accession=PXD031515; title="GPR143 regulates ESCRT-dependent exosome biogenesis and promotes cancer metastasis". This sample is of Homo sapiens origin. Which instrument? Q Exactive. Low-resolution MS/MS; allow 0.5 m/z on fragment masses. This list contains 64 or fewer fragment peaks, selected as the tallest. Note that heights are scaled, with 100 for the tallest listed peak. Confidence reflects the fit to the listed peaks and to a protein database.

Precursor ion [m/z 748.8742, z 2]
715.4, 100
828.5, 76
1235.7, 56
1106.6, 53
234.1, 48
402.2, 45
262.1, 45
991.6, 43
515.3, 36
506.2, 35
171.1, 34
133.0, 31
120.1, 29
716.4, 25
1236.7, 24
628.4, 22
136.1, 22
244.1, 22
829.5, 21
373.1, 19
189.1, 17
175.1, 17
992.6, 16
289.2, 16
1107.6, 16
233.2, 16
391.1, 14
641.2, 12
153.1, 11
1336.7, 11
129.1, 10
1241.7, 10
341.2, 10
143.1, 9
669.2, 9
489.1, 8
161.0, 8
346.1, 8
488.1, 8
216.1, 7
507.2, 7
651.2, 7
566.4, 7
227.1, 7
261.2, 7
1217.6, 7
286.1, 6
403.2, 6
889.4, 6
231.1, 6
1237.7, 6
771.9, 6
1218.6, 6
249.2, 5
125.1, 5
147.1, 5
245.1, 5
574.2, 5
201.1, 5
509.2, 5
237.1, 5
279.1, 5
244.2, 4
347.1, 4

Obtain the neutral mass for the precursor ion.
Using (m/z − 1.00728) × 2, the mass is 1495.734 Da.

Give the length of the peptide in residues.
Residue count: 11.

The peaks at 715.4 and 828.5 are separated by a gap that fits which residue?
The observed gap, 113.1, agrees with the residue mass of leucine or isoleucine (L/I), 113.1.

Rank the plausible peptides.
EIC(cam)RRLT(ph)NINK
Match probability: 98%
Alternatives: -

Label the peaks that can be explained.
129.1: y1-H2O, 147.1: y1, 244.1: y2-NH3, 261.2: y2, 488.1: y4, 651.2: y5-H2O, 669.2: y5, 715.4: b5, 716.4: b5 M+1, 828.5: b6, 829.5: b6 M+1, 991.6: b7-H2O, 1106.6: b8-NH3, 1107.6: b8-NH3 M+1